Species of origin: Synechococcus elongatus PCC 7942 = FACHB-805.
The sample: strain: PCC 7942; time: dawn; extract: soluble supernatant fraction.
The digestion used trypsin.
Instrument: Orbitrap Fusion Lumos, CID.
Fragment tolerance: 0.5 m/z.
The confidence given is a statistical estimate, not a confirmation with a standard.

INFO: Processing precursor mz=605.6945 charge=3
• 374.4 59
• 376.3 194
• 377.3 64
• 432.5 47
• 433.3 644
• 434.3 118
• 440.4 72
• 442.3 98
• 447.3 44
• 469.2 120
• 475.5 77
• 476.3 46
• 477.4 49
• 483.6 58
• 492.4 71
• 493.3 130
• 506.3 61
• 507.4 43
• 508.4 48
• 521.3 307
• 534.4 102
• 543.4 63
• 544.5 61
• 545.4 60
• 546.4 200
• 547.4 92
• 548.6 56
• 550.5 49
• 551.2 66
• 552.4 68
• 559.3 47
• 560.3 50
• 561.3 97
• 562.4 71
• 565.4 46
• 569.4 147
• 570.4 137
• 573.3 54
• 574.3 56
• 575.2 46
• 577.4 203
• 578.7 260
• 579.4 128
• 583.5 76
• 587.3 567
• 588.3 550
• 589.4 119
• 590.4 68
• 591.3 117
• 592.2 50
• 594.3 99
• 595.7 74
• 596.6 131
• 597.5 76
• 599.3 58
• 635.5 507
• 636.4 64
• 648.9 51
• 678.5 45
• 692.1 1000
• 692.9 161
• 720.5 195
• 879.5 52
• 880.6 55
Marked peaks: 376.3 [y1]; 377.3 [y1 iso1]; 433.3 [y2]; 434.3 [y2 iso1]; 534.4 [b8-H2O++]; 546.4 [y3]; 547.4 [y3 iso1]; 587.3 [y9++]; 635.5 [b10++]; 692.1 [b11++]; 720.5 [b12++]
Shortlist:
1) [TMT6plex]-SPLDDSLQAILGK[TMT6plex] (prob. 90%)
Elemental formula: C75[13C]8H141N17[15N]2O25 | Calculated monoisotopic mass: 1814.0555 Da | Share of listed intensity explained: 43% | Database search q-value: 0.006 | Source protein: Helicase HerA central domain-containing protein (Synpcc7942_0981, Q31PK8)